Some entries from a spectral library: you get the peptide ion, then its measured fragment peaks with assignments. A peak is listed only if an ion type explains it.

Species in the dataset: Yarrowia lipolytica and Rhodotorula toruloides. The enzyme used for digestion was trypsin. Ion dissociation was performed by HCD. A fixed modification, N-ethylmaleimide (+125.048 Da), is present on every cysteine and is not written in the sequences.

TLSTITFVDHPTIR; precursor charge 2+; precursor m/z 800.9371
-----
110.071 13% imm(H)
120.081 100% imm(F)
175.119 21% y1+
187.144 78% a2+
197.130 24% b2-H2O+
215.140 53% b2+
385.209 49% b4-H2O+
486.305 50% y4+
498.291 22% b5-H2O+
623.368 89% y5+
738.392 32% y6+
837.465 27% y7+
984.522 28% y8+
1085.573 58% y9+
-----
Probability: 99%

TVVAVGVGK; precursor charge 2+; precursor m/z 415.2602
-----
129.102 24% y1-H2O+
130.086 8% y1-NH3+
147.112 11% y1+
173.128 100% a2+
201.124 28% b2+
204.134 17% y2+
303.203 7% y3+
327.205 15% VAVG internal
360.225 18% y4+
459.294 19% y5+
530.333 20% y6+
629.403 65% y7+
-----
Probability: 99%